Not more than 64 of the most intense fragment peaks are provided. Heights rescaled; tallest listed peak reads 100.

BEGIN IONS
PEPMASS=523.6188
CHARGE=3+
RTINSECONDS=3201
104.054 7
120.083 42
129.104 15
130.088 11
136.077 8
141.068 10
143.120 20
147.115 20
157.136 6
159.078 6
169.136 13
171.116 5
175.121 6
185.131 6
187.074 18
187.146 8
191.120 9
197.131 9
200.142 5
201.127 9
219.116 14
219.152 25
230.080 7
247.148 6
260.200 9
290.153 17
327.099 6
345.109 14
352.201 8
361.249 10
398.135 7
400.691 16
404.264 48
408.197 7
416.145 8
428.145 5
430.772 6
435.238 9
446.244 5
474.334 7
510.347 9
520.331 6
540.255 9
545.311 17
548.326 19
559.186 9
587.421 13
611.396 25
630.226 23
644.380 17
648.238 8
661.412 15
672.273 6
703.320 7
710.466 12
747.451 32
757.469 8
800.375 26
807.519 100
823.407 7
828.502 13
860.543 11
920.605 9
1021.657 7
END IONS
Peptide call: ANGGDM(+15.99)SLPVTHLLK
Confidence: strong
Modifications: oxidation on M6 | Chemical formula: C67H113N19O22S | Intensity explained: 39% | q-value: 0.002 | From protein: Cyclic di-AMP binding protein CbpA (cbpA, A0A2R7ZVN0) | Organism: Carnobacterium divergens | Observed mass: 1567.835 Da | Order not shown by the fragments: A1-S7
Peaks accounted for:
* 147.115 = y1
* 260.200 = y2
* 187.146 = y3++
* 510.347 = y4
* 611.396 = y5
* 710.466 = y6
* 807.519 = y7
* 404.264 = y7++
* 920.605 = y8
* 129.104 = y1-H2O
* 130.088 = y1-NH3
* 398.135 = b5-NH3
* 230.080 = GGD internal
* 352.201 = THL internal
* 435.238 = PVTH internal
* 548.326 = PVTHL internal
* 661.412 = PVTHLL internal
* 104.054 = Imm-M
Probably co-isolated: FAALVVVGDR, charge 2, m/z 523.81; its peaks: y1 175.121, b2 219.116, b3 290.153, y4 446.244, y5 545.311, y6 644.380, b8 757.469, y8 828.502

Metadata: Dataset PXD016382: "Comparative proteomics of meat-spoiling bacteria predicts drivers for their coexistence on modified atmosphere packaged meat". Enzyme: trypsin. Peptides were fragmented with HCD and the spectra were recorded on Q Exactive HF-X.